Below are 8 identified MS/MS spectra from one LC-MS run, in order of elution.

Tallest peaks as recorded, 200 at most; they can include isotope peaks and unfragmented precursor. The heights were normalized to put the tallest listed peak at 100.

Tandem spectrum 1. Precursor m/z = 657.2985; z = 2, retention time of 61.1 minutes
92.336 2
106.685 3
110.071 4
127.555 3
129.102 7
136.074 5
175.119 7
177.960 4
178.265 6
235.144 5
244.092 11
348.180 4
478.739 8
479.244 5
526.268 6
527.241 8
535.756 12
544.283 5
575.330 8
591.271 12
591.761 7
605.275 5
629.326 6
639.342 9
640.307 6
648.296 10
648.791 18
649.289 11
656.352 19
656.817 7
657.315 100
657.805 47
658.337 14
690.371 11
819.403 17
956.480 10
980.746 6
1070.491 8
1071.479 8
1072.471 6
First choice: DQNHEDC[+71.0371]LLR (very likely, 90%)
Neutral mass: 1312.582 Da
Peaks accounted for: imm. H 110.071 | y1 175.119 | b2 244.092 | y7(2+) 478.739 | y7(2+)+i 479.244 | y8-NH3(2+) 527.241 | y8(2+) 535.756 | y4 575.330 | y9-NH3(2+) 591.271 | prec-H2O(2+) 648.296 | prec-NH3(2+) 648.791 | prec-NH3(2+)+i 649.289 | y5 690.371 | y6 819.403 | y7 956.480 | y8 1070.491

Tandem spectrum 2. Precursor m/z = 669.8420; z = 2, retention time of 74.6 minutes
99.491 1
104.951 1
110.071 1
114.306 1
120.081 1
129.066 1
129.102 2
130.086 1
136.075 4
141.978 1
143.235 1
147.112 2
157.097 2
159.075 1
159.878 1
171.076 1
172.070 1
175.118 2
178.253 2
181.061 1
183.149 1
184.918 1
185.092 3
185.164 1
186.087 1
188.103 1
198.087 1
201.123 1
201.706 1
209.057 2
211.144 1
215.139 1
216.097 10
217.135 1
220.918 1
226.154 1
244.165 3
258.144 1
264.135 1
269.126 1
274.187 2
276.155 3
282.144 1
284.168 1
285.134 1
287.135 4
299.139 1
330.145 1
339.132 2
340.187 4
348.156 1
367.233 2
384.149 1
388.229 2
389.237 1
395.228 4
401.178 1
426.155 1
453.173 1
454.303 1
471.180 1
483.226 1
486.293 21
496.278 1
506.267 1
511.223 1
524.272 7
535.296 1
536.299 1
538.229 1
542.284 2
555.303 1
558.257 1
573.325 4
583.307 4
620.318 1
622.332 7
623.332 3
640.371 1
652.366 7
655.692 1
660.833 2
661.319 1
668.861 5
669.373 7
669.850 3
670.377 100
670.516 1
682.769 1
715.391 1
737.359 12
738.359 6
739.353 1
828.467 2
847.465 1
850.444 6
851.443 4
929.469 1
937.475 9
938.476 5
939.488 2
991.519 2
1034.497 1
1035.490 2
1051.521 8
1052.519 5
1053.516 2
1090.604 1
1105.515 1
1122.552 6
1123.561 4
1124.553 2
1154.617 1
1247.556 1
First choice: SPYYINM[Oxidation]PIPK (very likely, 90%)
Mass error: +0.4 ppm | Neutral mass: 1337.669 Da
Peaks accounted for: y1-H2O 129.102 | y1-NH3 130.086 | imm. Y 136.075 | y1 147.112 | a2 157.097 | b2 185.092 | y2-H2O 226.154 | y2 244.165 | b3-H2O 330.145 | b3 348.156 | y4 454.303 | a4 483.226 | y8(2+) 496.278 | b4 511.223 | prec-H2O(2+) 660.833 | prec-NH3(2+) 661.319 | y6 715.391 | y7 828.467 | y8 991.519

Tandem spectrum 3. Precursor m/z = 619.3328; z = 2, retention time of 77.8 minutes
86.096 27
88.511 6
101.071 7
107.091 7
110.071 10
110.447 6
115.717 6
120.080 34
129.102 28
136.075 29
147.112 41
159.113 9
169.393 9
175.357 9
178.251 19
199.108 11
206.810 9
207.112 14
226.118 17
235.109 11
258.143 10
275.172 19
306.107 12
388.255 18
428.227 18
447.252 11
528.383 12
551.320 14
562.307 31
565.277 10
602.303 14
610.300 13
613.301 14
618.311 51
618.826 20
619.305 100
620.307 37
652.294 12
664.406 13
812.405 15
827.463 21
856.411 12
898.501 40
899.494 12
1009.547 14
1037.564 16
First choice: NPQAYLYLQK (near certain, 99%)
Mass error: +0.6 ppm | Neutral mass: 1236.651 Da
Peaks accounted for: imm. L/I 86.096 | imm. Q 101.071 | y1-H2O 129.102 | imm. Y 136.075 | y1 147.112 | AY-CO internal 207.112 | PQ internal 226.118 | AY internal 235.109 | y2-NH3 258.143 | y2 275.172 | y3 388.255 | y4 551.320 | y9(2+) 562.307 | y5 664.406 | y6 827.463 | y7 898.501 | y8-NH3 1009.547

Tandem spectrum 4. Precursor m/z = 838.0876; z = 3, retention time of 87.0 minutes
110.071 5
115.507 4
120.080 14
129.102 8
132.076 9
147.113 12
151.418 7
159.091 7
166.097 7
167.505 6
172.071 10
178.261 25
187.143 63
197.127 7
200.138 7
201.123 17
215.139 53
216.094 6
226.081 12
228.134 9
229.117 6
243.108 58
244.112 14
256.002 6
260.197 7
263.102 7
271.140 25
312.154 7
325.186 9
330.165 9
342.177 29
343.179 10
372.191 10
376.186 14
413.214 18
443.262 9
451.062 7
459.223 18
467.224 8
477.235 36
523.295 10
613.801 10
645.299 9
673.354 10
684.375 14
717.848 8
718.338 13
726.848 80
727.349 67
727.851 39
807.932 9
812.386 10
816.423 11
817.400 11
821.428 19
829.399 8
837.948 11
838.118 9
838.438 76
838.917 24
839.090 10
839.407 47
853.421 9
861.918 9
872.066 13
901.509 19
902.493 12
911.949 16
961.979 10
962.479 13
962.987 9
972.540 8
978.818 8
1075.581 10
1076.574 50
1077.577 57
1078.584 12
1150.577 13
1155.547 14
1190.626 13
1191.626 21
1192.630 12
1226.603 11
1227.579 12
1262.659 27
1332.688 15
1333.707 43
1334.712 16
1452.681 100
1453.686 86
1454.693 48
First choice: TLFDITVNGVPEAGNYHASIHEK (near certain, 99%)
Mass error: +0.6 ppm | Neutral mass: 2511.241 Da
Peaks accounted for: imm. H 110.071 | imm. F 120.080 | y1-H2O 129.102 | y1 147.113 | NG internal 172.071 | a2 187.143 | b2-H2O 197.127 | TV internal 201.123 | b2 215.139 | DI internal 229.117 | AGN internal 243.108 | AGN internal+i 244.112 | FD internal 263.102 | VNG internal 271.140 | DIT-H2O internal 312.154 | DIT internal 330.165 | TVNG internal 372.191 | LFD internal 376.186 | y3 413.214 | b4-H2O 459.223 | SIHE internal 467.224 | b4 477.235 | y11(2+) 613.801 | b6-H2O 673.354 | y6 684.375 | y13-H2O(2+) 717.848 | y13-NH3(2+) 718.338 | y13(2+) 726.848 | y13(2+)+i 727.349 | y13(2+)+2i 727.851 | y7 821.428 | y16(2+) 861.918 | y18(2+) 961.979 | y18(2+)+i 962.479 | y18(2+)+2i 962.987 | y10 1155.547 | y11 1226.603 | y13 1452.681 | y13+i 1453.686 | y13+2i 1454.693

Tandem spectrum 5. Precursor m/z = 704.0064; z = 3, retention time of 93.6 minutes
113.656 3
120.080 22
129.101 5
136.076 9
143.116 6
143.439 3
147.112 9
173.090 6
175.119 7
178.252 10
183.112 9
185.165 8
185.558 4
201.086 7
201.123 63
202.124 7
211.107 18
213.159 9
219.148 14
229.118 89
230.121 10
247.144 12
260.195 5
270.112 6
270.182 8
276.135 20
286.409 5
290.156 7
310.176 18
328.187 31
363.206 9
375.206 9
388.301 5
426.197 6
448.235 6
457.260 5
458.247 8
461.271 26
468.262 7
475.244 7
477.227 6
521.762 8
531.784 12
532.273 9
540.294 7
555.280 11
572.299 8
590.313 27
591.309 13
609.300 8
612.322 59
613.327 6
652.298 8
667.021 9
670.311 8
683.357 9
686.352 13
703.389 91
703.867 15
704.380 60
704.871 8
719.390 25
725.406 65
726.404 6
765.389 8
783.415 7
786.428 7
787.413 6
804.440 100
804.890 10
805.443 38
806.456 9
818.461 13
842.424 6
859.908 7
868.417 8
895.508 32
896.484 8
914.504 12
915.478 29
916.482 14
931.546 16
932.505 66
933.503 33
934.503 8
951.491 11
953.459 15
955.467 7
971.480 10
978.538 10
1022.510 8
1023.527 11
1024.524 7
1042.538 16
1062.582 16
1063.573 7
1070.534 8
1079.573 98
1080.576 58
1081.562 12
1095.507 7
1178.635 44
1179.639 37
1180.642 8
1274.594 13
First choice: EASSQGMEDLMLVSEDKLK (very likely, 90%)
Mass error: +0.2 ppm | Neutral mass: 2108.997 Da
Peaks accounted for: y1-H2O 129.101 | y1 147.112 | a2 173.090 | b2 201.086 | y2 260.195 | b3-H2O 270.112 | y8-H2O(2+) 457.260 | y9(2+) 531.784 | y6 719.390 | y7 818.461 | y15-NH3(2+) 859.908 | y15(2+) 868.417 | y8-NH3 914.504 | y8 931.546 | y17(2+) 955.467 | y9 1062.582
Likely also present: EVVFQTLESNLK [z=2] - b2 229.118 | b3 328.187 | y4 461.271 | y5 590.313 | y7 804.440 | y8 932.505 | y9 1079.573 | y10 1178.635

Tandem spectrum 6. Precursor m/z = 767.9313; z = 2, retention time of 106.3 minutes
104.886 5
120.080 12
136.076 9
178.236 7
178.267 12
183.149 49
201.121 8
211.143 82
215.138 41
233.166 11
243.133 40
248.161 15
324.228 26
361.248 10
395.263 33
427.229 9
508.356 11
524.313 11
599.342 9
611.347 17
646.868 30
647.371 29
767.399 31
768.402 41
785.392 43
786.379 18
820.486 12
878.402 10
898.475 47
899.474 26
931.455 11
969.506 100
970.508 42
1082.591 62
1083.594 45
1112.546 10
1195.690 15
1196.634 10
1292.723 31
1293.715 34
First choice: IEPLIAIC[+71.0371]SYITK (very likely, 90%)
Neutral mass: 1533.848 Da
Peaks accounted for: imm. Y 136.076 | PL-CO internal 183.149 | PL internal 211.143 | a2 215.138 | b2 243.133 | y2 248.161 | PLI internal 324.228 | y3 361.248 | y4 524.313 | y5 611.347 | y11(2+) 646.868 | y11(2+)+i 647.371 | y6 785.392 | y7 898.475 | y7+i 899.474 | y8 969.506 | y8+i 970.508 | y9 1082.591 | y9+i 1083.594 | y10 1195.690 | y11 1292.723 | y11+i 1293.715

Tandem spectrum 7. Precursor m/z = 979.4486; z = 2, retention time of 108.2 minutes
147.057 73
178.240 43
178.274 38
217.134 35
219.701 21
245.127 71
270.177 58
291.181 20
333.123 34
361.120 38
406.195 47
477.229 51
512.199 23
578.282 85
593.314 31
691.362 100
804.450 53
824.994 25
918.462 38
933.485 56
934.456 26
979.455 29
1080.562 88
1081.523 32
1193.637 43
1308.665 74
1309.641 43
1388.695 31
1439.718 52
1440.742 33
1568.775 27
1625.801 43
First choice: TGC[+71.0371]GEMDLFEILTAGSDK (very likely, 90%)
Neutral mass: 1956.883 Da
Peaks accounted for: b3 333.123 | C[+71.0371]GE internal 361.120 | y4 406.195 | y5 477.229 | y6 578.282 | y7 691.362 | y8 804.450 | y9 933.485 | prec(2+) 979.455 | y10 1080.562 | y11 1193.637 | y12 1308.665 | y13 1439.718 | y14 1568.775 | y15 1625.801

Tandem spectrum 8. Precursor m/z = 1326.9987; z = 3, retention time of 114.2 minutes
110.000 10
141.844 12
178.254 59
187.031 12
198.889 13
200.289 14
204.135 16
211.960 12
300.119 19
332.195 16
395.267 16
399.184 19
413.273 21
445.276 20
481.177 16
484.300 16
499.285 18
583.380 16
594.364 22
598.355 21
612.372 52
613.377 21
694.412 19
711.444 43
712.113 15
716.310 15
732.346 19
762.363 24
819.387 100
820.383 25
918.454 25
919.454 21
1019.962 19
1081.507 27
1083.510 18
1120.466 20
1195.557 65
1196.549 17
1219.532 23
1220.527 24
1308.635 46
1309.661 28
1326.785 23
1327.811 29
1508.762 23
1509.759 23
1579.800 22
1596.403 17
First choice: VAQSLIVPTNTGNMYTASVYAAFASLLNYVGSDDLQGK (very likely, 90%)
Mass error: +0.5 ppm | Neutral mass: 3977.974 Da
Peaks accounted for: y2 204.135 | y3 332.195 | SLIV internal 413.273 | y4 445.276 | b5 499.285 | b6-H2O 594.364 | b6 612.372 | b6+i 613.377 | b7-NH3 694.412 | b7 711.444 | y7 762.363 | y8 819.387 | y8+i 820.383 | y9 918.454 | y9+i 919.454 | y10 1081.507 | y11 1195.557 | y12 1308.635 | y14 1508.762 | y14+i 1509.759 | y15 1579.800

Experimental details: Sample conditions: organism: Saccharomyces cerevisiae. The enzyme used for digestion was trypsin. For these spectra the fragmentation method was HCD.